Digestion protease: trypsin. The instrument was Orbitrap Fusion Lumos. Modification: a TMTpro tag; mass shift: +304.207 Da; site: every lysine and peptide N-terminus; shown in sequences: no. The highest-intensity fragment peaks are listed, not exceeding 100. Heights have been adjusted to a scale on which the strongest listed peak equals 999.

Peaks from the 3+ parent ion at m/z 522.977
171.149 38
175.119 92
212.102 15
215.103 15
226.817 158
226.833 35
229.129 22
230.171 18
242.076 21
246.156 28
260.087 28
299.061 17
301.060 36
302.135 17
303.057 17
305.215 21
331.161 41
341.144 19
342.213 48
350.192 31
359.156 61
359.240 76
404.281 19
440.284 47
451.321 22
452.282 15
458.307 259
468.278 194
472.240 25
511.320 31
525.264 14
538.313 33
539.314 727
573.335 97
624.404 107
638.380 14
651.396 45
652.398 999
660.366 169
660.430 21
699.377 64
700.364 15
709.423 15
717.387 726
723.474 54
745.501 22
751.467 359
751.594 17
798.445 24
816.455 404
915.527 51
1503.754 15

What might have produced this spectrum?
YALVVGSDVLAR
Estimated confidence: 99%

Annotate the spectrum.
y1+ 175.119
int. DV 215.103
y2-NH3+ 229.129
int. GSD-H2O 242.076
y2+ 246.156
int. GSD 260.087
int. SDV 302.135
tag ion 305.215
y3-NH3+ 342.213
y7-H2O++ 350.192
int. VGSD 359.156
y3+ 359.240
a1+ 440.284
y4+ 458.307
b1+ 468.278
a2+ 511.320
b2+ 539.314
y5+ 573.335
a3+ 624.404
b3+ 652.398
y6+ 660.366
y7-H2O+ 699.377
y7-NH3+ 700.364
y7+ 717.387
a4+ 723.474
b4+ 751.467
y8-H2O+ 798.445
y8+ 816.455
y9+ 915.527

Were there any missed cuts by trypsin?
It has none.

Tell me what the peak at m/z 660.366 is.
The peak at m/z 660.366 is y6+: the last 6 residues (SDVLAR), charge 1+.